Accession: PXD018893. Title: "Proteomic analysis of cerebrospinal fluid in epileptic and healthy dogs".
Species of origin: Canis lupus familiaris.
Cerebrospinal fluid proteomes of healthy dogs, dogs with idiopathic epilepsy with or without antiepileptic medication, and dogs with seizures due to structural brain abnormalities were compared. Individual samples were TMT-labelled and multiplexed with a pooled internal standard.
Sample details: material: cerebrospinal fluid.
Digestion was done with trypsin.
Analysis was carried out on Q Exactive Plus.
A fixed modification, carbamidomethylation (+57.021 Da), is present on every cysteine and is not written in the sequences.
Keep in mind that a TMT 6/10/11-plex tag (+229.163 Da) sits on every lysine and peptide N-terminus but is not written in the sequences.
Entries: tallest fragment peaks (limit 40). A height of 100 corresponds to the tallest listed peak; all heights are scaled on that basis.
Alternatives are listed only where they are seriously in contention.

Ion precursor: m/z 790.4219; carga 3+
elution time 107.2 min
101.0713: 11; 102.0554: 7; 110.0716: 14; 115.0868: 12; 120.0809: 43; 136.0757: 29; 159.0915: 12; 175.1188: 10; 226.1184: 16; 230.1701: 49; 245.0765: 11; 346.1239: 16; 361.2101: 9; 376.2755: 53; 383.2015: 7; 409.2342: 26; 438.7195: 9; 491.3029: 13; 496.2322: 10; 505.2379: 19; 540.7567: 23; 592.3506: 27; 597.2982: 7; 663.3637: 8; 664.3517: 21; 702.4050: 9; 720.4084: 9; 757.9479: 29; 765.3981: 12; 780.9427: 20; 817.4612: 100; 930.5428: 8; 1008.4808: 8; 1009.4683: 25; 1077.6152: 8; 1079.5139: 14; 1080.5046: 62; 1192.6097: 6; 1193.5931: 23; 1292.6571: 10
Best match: TQ[Deamidated]GFTEDAIVFLPQTDK (0.85)
PTMs: deamidation on Q2; Calculated mass: 2368.2568 Da; Mass error: -5.4 ppm; Matched intensity: 70%; Cleavages seen: 12 of 16; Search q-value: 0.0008
Fragment ions:
  376.2755 y1
  491.3029 y2
  592.3506 y3
  720.4084 y4
  817.4612 y5
  409.2342 y5++
  930.5428 y6
  1077.6152 y7
  664.3517 b4
  765.3981 b5
  1009.4683 b7
  1080.5046 b8
  1193.5931 b9
  1292.6571 b10
  702.4050 y4-H2O
  226.1184 int. PQ
  245.0765 int. ED
  346.1239 int. TED
  101.0713 imm Q
  102.0554 imm E
  120.0809 imm F
  230.1701 cleaved tag